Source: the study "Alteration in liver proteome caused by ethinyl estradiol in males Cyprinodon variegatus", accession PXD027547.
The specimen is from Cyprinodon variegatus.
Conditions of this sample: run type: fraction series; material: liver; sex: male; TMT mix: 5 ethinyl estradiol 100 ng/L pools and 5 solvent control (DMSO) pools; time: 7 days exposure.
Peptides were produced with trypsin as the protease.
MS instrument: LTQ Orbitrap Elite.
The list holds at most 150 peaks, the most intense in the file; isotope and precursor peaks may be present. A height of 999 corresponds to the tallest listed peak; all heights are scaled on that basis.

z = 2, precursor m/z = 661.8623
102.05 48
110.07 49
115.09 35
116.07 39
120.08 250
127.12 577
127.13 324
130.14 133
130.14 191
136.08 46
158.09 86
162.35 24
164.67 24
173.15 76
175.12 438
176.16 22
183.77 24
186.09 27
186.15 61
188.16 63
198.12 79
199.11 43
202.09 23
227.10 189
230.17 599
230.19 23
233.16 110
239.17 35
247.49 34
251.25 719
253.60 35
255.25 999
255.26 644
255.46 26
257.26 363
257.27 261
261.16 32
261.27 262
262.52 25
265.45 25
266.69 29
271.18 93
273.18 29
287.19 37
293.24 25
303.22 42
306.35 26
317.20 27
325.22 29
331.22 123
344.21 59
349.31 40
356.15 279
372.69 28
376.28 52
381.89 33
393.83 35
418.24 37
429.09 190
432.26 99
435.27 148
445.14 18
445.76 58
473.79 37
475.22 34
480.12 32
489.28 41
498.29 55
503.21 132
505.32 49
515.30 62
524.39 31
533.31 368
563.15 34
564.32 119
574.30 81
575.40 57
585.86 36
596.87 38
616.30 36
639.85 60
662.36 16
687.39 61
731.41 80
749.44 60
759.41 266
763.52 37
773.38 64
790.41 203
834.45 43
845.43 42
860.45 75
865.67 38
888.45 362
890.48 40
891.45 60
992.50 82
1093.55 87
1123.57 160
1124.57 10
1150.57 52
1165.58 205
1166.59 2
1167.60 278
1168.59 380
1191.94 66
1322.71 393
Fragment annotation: y1 175.12, y3 435.27, y4 564.32, y6 790.41, y7 891.45, y8 992.50, b1 331.22, b2 432.26, b3 533.31, b5 759.41, b6 888.45, y1-NH3 158.09, y2-NH3 271.18, y3-NH3 418.24, y6-NH3 773.38, b3-H2O 515.30, a1 303.22, a3 505.32, a5 731.41, a6 860.45, prec 1322.71, internal PEE 356.15, internal PEEF 503.21, internal PEEFI 616.30, imm. E 102.05, imm. F 120.08, intact tag 230.17, reporter 127.12, reporter 127.13, reporter 130.14, reporter 130.14
Ranking:
1. [TMT6plex]-TTTPEEFIR (secure, 99%)
Mods: a TMT 6/10/11-plex tag on the N-terminus
Formula: C56[13C]4H96N13[15N]O19
Mass error: +1.5 ppm
Backbone bonds with an ion: 6 of 8
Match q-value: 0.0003
Measured neutral mass: 1321.710 Da
Order not shown by the fragments: P4-E5, F7-I8